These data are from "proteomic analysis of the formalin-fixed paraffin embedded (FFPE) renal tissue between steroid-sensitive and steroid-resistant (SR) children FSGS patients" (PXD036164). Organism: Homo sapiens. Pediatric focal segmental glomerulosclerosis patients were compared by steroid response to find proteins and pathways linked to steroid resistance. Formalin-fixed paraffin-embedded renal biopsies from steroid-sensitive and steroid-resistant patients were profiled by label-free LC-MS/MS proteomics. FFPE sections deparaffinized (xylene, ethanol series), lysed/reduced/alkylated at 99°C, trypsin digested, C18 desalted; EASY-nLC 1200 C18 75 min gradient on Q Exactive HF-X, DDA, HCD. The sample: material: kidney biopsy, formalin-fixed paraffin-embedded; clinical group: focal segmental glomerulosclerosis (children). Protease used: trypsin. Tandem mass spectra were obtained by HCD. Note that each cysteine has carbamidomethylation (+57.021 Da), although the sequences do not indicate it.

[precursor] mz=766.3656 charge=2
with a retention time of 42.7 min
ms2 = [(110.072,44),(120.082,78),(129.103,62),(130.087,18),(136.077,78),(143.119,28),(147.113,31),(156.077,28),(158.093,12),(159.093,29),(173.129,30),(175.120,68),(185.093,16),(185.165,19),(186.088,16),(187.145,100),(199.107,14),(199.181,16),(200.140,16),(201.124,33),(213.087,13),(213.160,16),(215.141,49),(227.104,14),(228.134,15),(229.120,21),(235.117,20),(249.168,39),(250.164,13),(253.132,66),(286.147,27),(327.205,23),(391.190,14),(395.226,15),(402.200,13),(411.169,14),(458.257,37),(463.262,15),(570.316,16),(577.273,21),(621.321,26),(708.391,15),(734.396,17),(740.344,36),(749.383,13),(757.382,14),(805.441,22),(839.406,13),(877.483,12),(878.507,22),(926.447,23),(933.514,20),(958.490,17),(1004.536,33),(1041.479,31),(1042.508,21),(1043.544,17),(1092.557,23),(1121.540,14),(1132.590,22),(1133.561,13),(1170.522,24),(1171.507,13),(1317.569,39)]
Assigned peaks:
mz,ion
175.120,y1 +R
391.190,y3 +TD
577.273,y4 +W
740.344,y5 +Y
839.406,y6 +V
926.447,y7 +S
1041.479,y8 +D
1170.522,y9 +E
1317.569,y10 +F
215.141,b2 +TL
158.093,y1-17
187.145,a2
120.082,imm. F
136.077,imm. Y
159.093,imm. W
Candidate peptides:
1. TLFEDSVYWTDR: 99%
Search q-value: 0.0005; Protein: Low-density lipoprotein receptor-related protein 2 (LRP2, P98164); Position in protein: 1649-1660; Neutral mass: 1530.717 Da; Cleavage: one end was not made by the enzyme; Residues the ladder does not order: T1-L2, T10-D11